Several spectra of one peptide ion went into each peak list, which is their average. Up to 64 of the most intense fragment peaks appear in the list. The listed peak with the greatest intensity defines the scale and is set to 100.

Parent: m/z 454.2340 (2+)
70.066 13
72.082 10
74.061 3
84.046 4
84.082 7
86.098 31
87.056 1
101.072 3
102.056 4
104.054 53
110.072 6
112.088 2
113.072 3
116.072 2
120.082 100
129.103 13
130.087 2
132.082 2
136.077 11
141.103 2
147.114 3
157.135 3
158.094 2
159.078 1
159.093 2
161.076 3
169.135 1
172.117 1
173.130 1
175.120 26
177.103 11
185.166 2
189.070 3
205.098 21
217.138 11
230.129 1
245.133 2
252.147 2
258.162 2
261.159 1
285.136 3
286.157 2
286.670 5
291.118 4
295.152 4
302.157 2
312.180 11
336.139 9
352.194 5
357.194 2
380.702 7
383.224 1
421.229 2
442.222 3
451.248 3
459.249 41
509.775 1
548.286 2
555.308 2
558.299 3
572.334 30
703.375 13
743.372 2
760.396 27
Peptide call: FGMIFHR (99%)
Mods: none
Cleavages seen: 6 of 6
Taxon: Escherichia coli
Order not shown by the fragments: none
Fragment annotation:
Imm-L/I: 86.098
Imm-M: 104.054
Imm-H: 110.072
Imm-R-NH3: 112.088
Imm-F: 120.082
y1-NH3: 158.094
internal GM-CO: 161.076
y1: 175.120
a2: 177.103
internal GM: 189.070
b2: 205.098
internal MI-CO: 217.138
internal MI: 245.133
internal IF: 261.159
internal FH: 285.136
y4²⁺: 286.670
y2-NH3: 295.152
internal GMI: 302.157
y2: 312.180
b3: 336.139
y5²⁺: 352.194
y6²⁺: 380.702
y3-NH3: 442.222
y3: 459.249
y4-NH3: 555.308
y4: 572.334
y5: 703.375
y6-NH3: 743.372
y6: 760.396

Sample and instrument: The sample under study is from Escherichia coli. Fragment ions were generated by HCD.